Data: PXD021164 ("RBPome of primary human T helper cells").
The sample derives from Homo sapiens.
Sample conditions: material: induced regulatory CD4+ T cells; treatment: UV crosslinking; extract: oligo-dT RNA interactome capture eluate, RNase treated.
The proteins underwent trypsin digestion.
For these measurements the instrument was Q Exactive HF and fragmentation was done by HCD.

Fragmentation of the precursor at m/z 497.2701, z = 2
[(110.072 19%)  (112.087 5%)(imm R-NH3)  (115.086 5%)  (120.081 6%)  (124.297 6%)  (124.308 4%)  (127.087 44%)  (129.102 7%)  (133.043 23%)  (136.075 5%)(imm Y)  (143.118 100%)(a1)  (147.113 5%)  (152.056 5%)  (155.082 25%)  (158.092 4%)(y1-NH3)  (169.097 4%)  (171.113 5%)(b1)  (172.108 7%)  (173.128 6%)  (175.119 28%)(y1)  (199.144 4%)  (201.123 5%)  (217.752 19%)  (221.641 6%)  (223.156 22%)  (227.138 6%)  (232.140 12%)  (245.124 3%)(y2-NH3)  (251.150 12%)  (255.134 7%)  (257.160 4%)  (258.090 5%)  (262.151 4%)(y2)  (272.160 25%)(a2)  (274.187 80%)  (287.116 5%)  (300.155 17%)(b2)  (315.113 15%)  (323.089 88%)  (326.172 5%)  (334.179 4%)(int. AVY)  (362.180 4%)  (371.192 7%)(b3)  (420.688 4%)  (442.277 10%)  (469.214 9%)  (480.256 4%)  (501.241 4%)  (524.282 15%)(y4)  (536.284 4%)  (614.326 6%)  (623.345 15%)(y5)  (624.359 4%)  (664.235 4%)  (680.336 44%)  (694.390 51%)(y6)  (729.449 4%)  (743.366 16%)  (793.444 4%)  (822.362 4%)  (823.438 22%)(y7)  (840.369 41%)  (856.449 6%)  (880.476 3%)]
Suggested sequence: [+57.0215]-IEAVYVSR
Assignment confidence: 85%
Mods: carbamidomethylation on the N-terminus
Calculated monoisotopic mass: 992.5291 Da
Precursor mass error: -3.5 ppm
Intensity explained: 33%
Bond coverage: 6 of 7
From protein: RNA-binding protein 15 (RBM15, Q96T37)
Organism: Homo sapiens
Stretches of unproven order: Y5-V6